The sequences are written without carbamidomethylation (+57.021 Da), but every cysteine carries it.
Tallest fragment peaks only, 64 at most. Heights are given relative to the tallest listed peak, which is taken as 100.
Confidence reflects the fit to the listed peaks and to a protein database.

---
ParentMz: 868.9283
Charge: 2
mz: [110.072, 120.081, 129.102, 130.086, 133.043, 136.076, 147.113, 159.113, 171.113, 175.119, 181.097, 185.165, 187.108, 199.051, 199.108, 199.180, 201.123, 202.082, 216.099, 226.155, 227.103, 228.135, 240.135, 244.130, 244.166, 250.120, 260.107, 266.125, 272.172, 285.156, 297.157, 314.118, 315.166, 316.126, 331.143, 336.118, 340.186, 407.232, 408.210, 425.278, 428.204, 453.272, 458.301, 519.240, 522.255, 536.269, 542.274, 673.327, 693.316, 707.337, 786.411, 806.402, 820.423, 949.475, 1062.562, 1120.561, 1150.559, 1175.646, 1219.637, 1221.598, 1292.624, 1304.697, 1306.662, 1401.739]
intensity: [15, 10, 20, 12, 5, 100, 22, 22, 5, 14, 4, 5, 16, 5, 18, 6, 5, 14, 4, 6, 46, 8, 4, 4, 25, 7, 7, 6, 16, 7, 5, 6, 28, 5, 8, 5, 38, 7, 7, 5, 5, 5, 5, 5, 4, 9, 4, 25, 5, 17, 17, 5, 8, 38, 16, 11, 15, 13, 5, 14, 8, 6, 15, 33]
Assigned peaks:
110.072 → immonium H
129.102 → y1-H2O
130.086 → y1-NH3
136.076 → immonium Y
147.113 → y1
336.118 → b3
340.186 → PEL internal
408.210 → y4
453.272 → PELI internal
519.240 → y5-NH3
536.269 → y5
542.274 → YLHQ internal
673.327 → y6
786.411 → y7
949.475 → y8
1062.562 → y9
1175.646 → y10
1304.697 → y11
1401.739 → y12
Peptide call: DGYPELIYLHQSSSK
Confidence in the match: near certain, 99%
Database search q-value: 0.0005
Observed mass: 1735.842 Da
Residues the ladder does not order: D1-Y3

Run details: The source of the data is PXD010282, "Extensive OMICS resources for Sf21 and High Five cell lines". The study covers Spodoptera frugiperda and Trichoplusia ni. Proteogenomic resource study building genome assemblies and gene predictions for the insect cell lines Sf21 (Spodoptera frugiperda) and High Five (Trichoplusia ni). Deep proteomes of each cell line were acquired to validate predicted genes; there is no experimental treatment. The sample: strain: Sf21; material: cells; extract: tryptic peptides, high pH reversed-phase prefractionated; method: MaxQuant Andromeda peak list, HCD FTMS. The proteins underwent trypsin digestion. The peak lists were processed by MaxQuant, which moves fragments of known charge to their 1+ m/z.